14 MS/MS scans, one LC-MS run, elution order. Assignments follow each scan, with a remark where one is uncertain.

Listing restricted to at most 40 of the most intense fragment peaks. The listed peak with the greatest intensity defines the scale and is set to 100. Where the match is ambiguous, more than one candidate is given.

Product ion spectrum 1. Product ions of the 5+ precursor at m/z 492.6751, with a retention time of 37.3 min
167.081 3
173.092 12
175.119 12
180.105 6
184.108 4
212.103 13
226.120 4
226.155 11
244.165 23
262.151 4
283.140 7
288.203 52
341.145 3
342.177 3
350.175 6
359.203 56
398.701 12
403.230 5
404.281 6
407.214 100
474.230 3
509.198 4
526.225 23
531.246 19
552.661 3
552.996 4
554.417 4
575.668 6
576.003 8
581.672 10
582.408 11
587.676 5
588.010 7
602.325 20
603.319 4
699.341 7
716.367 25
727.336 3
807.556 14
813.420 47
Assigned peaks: 175.12 [y1+] | 262.15 [y2+] | 359.20 [y3+] | 180.11 [y3++] | 474.23 [y4+] | 531.25 [y5+] | 699.34 [y7+] | 350.18 [y7++] | 582.41 [b5+] | 807.56 [b7+] | 404.28 [b7++] | 587.68 [b19+++] | 342.18 [y3-NH3+] | 554.42 [a5+] | 226.12 [PGA internal] | 283.14 [PGAG internal] | 341.15 [PAGD internal] | 588.01 [b19+++ M+1]
Matches:
1. KRVVVPKPGAGKPSAGGSSPAGDPSR (0.90)
Explained intensity: 31%; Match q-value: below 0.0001

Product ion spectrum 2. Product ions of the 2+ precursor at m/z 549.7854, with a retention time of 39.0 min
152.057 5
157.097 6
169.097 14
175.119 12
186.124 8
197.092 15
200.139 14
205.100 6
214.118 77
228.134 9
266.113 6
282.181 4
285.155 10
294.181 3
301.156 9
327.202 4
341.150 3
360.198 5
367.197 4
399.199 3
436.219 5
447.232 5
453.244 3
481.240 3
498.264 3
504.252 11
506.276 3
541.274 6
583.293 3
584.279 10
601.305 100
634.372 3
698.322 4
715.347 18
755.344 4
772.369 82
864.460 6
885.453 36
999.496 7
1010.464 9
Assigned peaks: 175.12 [y1+] | 360.20 [y3+] | 447.23 [y4+] | 504.25 [y5+] | 601.31 [y6+] | 301.16 [y6++] | 715.35 [y7+] | 772.37 [y8+] | 885.45 [y9+] | 999.50 [y10+] | 214.12 [b2+] | 327.20 [b3+] | 498.26 [b5+] | 583.29 [y6-H2O+] | 584.28 [y6-NH3+] | 698.32 [y7-NH3+] | 755.34 [y8-NH3+] | 197.09 [b2-NH3+] | 367.20 [b4-NH3+] | 481.24 [b5-NH3+] | 186.12 [a2+] | 541.27 [parent-NH3++] | 200.14 [NI-CO internal] | 228.13 [NI internal] | 285.16 [NIG internal] | 399.20 [NIGN internal]
Matches:
1. VNIGNPGSGQR (0.99)
Explained intensity: 86%; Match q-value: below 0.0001

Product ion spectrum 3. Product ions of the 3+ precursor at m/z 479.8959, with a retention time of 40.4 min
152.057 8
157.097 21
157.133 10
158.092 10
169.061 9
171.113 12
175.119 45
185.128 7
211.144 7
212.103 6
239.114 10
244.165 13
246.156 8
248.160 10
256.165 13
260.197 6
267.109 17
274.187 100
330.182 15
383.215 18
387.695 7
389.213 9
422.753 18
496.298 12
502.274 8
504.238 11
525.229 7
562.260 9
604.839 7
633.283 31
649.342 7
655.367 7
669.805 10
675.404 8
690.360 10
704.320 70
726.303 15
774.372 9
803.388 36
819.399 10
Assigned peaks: 175.12 [y1+] | 330.18 [y6++] | 387.70 [y7++] | 562.26 [y10++] | 669.81 [y12++] | 158.09 [y1-NH3+]
Matches:
1. VSQSFDDAREAGR (0.90)
Explained intensity: 15%; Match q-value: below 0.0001
Likely co-fragmented peptide: GVVAEDDVR [z=2] - 157.10 [b2+] | 256.17 [b3+] | 274.19 [y2+] | 389.21 [y3+] | 504.24 [y4+] | 633.28 [y5+] | 704.32 [y6+] | 803.39 [y7+]

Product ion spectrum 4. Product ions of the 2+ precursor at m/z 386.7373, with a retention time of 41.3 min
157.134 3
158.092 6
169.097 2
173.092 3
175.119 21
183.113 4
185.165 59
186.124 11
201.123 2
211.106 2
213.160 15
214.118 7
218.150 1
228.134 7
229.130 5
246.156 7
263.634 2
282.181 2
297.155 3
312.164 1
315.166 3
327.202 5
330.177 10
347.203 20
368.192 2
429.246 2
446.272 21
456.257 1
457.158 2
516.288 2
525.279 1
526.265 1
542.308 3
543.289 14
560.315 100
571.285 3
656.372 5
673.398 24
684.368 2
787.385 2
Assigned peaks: 175.12 [y1+] | 246.16 [y2+] | 347.20 [y3+] | 446.27 [y4+] | 560.32 [y5+] | 673.40 [y6+] | 213.16 [b2+] | 327.20 [b3+] | 158.09 [y1-NH3+] | 229.13 [y2-NH3+] | 330.18 [y3-NH3+] | 429.25 [y4-NH3+] | 542.31 [y5-H2O+] | 543.29 [y5-NH3+] | 656.37 [y6-NH3+] | 185.17 [a2+] | 173.09 [TA internal] | 183.11 [VT-H2O internal] | 186.12 [NV-CO internal] | 201.12 [VT internal] | 214.12 [NV internal] | 228.13 [LN internal] | 297.16 [NVT-H2O internal] | 315.17 [NVT internal]
Matches:
1. VLNVTAR (0.99)
Explained intensity: 92%; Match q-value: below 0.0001

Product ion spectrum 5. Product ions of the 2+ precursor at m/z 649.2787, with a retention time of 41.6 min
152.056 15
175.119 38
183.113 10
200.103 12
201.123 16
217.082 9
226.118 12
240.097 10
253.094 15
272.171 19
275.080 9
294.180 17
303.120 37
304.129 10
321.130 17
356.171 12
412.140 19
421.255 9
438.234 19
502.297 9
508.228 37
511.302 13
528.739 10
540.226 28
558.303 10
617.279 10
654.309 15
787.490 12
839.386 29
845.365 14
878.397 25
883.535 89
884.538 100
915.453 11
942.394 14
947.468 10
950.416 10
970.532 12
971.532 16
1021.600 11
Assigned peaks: 294.18 [y2+] | 942.39 [y7+] | 540.23 [y8++] | 356.17 [b3+] | 508.23 [y8-CH4SO++] | 617.28 [parent-CH4SO++]
Matches:
1. FAHDEEM[Oxidation]QFK (0.90)
Explained intensity: 15%; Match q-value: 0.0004

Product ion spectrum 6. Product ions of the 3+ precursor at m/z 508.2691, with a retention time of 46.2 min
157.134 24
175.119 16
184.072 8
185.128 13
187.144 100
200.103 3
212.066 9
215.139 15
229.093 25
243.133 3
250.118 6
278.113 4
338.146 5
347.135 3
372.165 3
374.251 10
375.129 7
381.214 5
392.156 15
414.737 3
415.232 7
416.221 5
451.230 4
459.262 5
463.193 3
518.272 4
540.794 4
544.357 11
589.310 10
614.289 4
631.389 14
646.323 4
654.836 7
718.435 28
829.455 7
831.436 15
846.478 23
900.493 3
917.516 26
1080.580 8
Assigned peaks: 175.12 [y1+] | 374.25 [y3+] | 544.36 [y5+] | 631.39 [y6+] | 846.48 [y8+] | 917.52 [y9+] | 459.26 [y9++] | 1080.58 [y10+] | 540.79 [y10++] | 654.84 [y12++] | 215.14 [b2+] | 829.46 [y8-NH3+] | 414.74 [y8-H2O++] | 415.23 [y8-NH3++] | 900.49 [y9-NH3+] | 646.32 [y12-NH3++] | 187.14 [a2+] | 200.10 [AQ internal] | 229.09 [NN internal] | 250.12 [NY-CO internal] | 278.11 [NY internal] | 392.16 [NNY internal] | 463.19 [NNYA internal]
Matches:
1. TINNYAQSSGIAKR (0.99)
Explained intensity: 68%; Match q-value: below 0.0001
Likely co-fragmented peptide: ALLEAHYAK [z=2] - 185.13 [b2+] | 381.21 [y3+] | 518.27 [y4+] | 589.31 [y5+] | 831.44 [y7+]

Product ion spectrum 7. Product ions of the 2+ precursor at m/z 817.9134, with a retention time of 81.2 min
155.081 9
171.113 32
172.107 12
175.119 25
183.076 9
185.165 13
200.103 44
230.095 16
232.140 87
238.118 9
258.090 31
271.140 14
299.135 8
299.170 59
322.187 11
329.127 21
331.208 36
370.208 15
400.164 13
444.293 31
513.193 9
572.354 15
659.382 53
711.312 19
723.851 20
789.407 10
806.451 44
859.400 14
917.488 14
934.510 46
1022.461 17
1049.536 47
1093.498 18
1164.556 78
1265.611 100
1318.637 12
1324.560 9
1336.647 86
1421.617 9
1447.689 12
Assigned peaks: 175.12 [y1+] | 232.14 [y2+] | 331.21 [y3+] | 444.29 [y4+] | 572.35 [y5+] | 659.38 [y6+] | 806.45 [y7+] | 934.51 [y8+] | 1049.54 [y9+] | 1164.56 [y10+] | 1265.61 [y11+] | 1336.65 [y12+] | 171.11 [b2+] | 299.17 [b3+] | 370.21 [b4+] | 917.49 [y8-NH3+] | 1318.64 [y12-H2O+] | 1447.69 [y13-NH3+] | 723.85 [y13-H2O++] | 172.11 [AQ-CO internal] | 200.10 [AQ internal] | 271.14 [AQA internal]
Matches:
1. VAQATDDQFSQLVGR (0.99)
Explained intensity: 78%; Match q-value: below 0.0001

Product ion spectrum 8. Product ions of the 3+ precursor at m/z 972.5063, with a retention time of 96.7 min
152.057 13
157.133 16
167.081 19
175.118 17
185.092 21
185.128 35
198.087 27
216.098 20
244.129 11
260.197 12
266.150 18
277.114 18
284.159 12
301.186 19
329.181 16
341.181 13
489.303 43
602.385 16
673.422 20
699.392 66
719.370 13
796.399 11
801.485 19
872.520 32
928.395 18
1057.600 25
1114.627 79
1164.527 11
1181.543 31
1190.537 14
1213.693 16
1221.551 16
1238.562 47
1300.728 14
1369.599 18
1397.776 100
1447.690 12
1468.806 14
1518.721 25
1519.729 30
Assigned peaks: 260.20 [y2+] | 489.30 [y5+] | 602.39 [y6+] | 673.42 [y7+] | 801.49 [y8+] | 872.52 [y9+] | 1057.60 [y11+] | 1114.63 [y12+] | 1213.69 [y13+] | 1300.73 [y14+] | 1397.78 [y15+] | 699.39 [y15++] | 1468.81 [y16+] | 216.10 [b3+] | 329.18 [b4+] | 1447.69 [b15+] | 1518.72 [b16+] | 198.09 [b3-H2O+] | 301.19 [a4+] | 157.13 [AI-CO internal] | 167.08 [PS-H2O internal] | 185.09 [PS internal] | 185.13 [AI internal] | 244.13 [DK internal] | 266.15 [PSV-H2O internal] | 284.16 [PSV internal] | 341.18 [PSVG internal] | 1519.73 [b16+ M+1]
Matches:
1. GSAINNDGADKAGYLAPSVGGQAQAISAALK (0.90)
Explained intensity: 77%; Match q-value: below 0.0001

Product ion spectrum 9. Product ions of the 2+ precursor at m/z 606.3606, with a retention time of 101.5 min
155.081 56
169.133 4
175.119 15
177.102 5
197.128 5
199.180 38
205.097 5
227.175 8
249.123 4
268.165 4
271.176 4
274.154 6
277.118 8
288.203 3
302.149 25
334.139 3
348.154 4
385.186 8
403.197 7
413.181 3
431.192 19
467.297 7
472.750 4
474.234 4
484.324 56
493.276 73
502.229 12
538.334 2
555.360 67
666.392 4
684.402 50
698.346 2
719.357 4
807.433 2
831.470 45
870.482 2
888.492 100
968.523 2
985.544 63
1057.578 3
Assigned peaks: 175.12 [y1+] | 288.20 [y2+] | 484.32 [y4+] | 555.36 [y5+] | 684.40 [y6+] | 831.47 [y7+] | 888.49 [y8+] | 985.54 [y9+] | 493.28 [y9++] | 227.18 [b2+] | 271.18 [y2-NH3+] | 467.30 [y4-NH3+] | 538.33 [y5-NH3+] | 666.39 [y6-H2O+] | 870.48 [y8-H2O+] | 968.52 [y9-NH3+] | 807.43 [b8-H2O+] | 199.18 [a2+] | 155.08 [PG internal] | 169.13 [PV-CO internal] | 177.10 [GF-CO internal] | 197.13 [PV internal] | 205.10 [GF internal] | 249.12 [FE-CO internal] | 268.17 [IPG internal] | 277.12 [FE internal] | 302.15 [PGF internal] | 334.14 [GFE internal] | 348.15 [FEA internal] | 431.19 [PGFE internal] | 502.23 [PGFEA internal]
Matches:
1. LIPGFEAPVLR (0.99)
Explained intensity: 94%; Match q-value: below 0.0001

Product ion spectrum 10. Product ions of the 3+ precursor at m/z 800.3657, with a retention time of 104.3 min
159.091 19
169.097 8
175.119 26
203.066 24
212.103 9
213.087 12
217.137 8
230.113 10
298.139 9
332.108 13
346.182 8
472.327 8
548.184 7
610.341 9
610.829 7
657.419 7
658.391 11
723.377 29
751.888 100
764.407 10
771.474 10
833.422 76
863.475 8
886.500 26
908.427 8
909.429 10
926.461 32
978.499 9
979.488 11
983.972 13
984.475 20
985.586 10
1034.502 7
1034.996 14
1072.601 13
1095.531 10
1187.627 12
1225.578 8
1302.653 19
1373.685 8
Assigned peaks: 175.12 [y1+] | 657.42 [y6+] | 723.38 [y14++] | 751.89 [y15++] | 833.42 [y16++] | 926.46 [y17++] | 983.97 [y18++] | 1034.50 [y19++] | 203.07 [b2+] | 332.11 [b3+] | 548.18 [b5+] | 298.14 [PEA internal] | 159.09 [imm(W)] | 984.48 [y18++ M+1] | 1035.00 [y19++ M+1]
Matches:
1. SDETDWYGPEAATFGDRLAAAR (0.90)
Explained intensity: 60%; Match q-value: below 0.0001

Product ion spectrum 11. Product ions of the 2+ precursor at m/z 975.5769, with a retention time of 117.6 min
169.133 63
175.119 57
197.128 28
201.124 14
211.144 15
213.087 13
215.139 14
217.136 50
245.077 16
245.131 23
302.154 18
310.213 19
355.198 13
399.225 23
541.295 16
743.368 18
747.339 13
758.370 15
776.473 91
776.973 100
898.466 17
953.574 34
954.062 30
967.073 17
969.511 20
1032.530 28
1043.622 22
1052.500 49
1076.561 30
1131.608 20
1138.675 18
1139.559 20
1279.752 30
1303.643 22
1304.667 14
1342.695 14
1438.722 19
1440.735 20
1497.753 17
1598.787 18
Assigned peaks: 175.12 [y1+] | 1043.62 [y9+] | 776.47 [y14++] | 399.23 [b4+] | 1279.75 [y11-NH3+] | 967.07 [parent-NH3++] | 310.21 [PVL internal] | 776.97 [y14++ M+1]
Matches:
1. IGLDIAAPRPVLTPFTLR (0.60)

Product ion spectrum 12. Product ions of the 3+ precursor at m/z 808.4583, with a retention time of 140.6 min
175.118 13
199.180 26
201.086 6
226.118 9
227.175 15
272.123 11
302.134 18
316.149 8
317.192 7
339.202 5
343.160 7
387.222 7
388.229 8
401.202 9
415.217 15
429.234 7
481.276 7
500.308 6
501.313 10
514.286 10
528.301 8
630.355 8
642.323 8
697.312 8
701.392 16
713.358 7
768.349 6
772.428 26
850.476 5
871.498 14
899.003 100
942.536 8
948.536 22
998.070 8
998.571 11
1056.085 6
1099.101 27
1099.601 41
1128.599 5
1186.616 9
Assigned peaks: 175.12 [y1+] | 850.48 [y15++] | 899.00 [y16++] | 948.54 [y17++] | 998.07 [y18++] | 1099.10 [y20++] | 227.18 [b2+] | 429.23 [b4+] | 528.30 [b5+] | 1186.62 [y9-NH3+] | 199.18 [a2+] | 500.31 [a5+] | 226.12 [PGA internal] | 302.13 [SDV internal] | 316.15 [LSD internal] | 339.20 [PGAI internal] | 401.20 [SDVV internal] | 415.22 [LSDV internal] | 481.28 [PGAIAA internal] | 998.57 [y18++ M+1] | 1099.60 [y20++ M+1]
Matches:
1. ILSDVVPGAIAALPEELRQYIR (0.90)
Explained intensity: 67%; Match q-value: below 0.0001
Likely co-fragmented peptide: AEAAWLAPALNDADAAVAAELAAAR [z=3] - 201.09 [b2+] | 272.12 [b3+] | 317.19 [y3+] | 343.16 [b4+] | 388.23 [y4+] | 501.31 [y5+] | 630.36 [y6+] | 642.32 [b6+] | 701.39 [y7+] | 713.36 [b7+] | 772.43 [y8+] | 871.50 [y9+] | 942.54 [y10+] | 1128.60 [y12+]

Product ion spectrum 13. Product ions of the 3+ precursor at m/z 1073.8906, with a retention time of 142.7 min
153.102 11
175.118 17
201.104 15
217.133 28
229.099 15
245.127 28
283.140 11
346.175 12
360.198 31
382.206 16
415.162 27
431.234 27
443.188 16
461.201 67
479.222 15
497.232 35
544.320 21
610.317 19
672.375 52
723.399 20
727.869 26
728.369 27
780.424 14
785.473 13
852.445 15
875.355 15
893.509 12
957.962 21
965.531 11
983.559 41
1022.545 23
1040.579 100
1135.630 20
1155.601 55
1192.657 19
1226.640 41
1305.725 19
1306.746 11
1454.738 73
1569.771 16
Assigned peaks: 175.12 [y1+] | 360.20 [y3+] | 431.23 [y4+] | 544.32 [y5+] | 672.38 [y6+] | 983.56 [y9+] | 1040.58 [y10+] | 1155.60 [y11+] | 1226.64 [y12+] | 1454.74 [y14+] | 727.87 [y14++] | 1569.77 [y15+] | 957.96 [y18++] | 780.42 [b9+] | 893.51 [b10+] | 1022.55 [b11+] | 1135.63 [b12+] | 1192.66 [b13+] | 1305.73 [b14+] | 153.10 [b2-H2O+] | 201.10 [PM-CO internal] | 217.13 [PF-CO internal] | 229.10 [PM internal] | 245.13 [PF internal] | 283.14 [PGAG internal] | 346.18 [PFT internal] | 382.21 [PGAGV internal] | 415.16 [DPMA internal] | 461.20 [PFTD internal] | 497.23 [PGAGVD internal] | 728.37 [y14++ M+1]
Matches:
1. GLPGAGVDIIELGLPFTDPMADGPTIQLAGQR (0.99)
Explained intensity: 87%; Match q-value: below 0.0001

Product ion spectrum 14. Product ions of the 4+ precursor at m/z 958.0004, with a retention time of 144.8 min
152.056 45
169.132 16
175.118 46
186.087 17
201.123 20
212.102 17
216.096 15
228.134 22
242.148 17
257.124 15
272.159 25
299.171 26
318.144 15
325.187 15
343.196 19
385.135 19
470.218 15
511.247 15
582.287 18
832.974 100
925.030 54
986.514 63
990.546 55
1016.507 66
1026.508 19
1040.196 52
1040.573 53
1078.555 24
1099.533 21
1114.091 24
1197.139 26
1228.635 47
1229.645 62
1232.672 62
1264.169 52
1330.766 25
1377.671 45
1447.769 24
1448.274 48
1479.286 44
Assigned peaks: 175.12 [y1+] | 832.97 [y16++] | 925.03 [y18++] | 990.55 [y19++] | 1228.64 [y23++] | 1264.17 [y24++] | 1479.29 [y28++] | 986.51 [y28+++] | 242.15 [b3+] | 343.20 [b4+] | 1026.51 [b11+] | 325.19 [b4-H2O+] | 511.25 [b6-NH3+] | 582.29 [b7-NH3+] | 186.09 [AN internal] | 201.12 [SI internal] | 228.13 [VAG internal] | 257.12 [ANA internal] | 272.16 [GIT internal] | 299.17 [NAI internal] | 318.14 [PGY internal]
Matches:
1. AGITANAIC[Carbamidomethyl]PGYIATEM[Oxidation]VMAIPEKVRDSIVAGIPAGR (0.85)
Explained intensity: 52%; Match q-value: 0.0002

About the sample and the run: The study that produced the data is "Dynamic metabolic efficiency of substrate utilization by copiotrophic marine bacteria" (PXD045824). The study covers Alteromonas macleodii and Ruegeria pomeroyi DSS-3. Two copiotrophic marine bacteria, Ruegeria pomeroyi DSS-3 and Alteromonas macleodii MIT1002, were grown in batch culture on glucose, acetate, or both at equal carbon equivalents. Growth, uptake, respiration and gene and protein expression were followed through the growth cycle to understand determinants of bacterial growth and carbon use efficiency. Proteomes of biological triplicates were measured by label-free LC-MS/MS. The sample: strain: DSS-3; material: cells; medium: glucose + acetate. Digested with trypsin. Mass spectrometer: Orbitrap Fusion.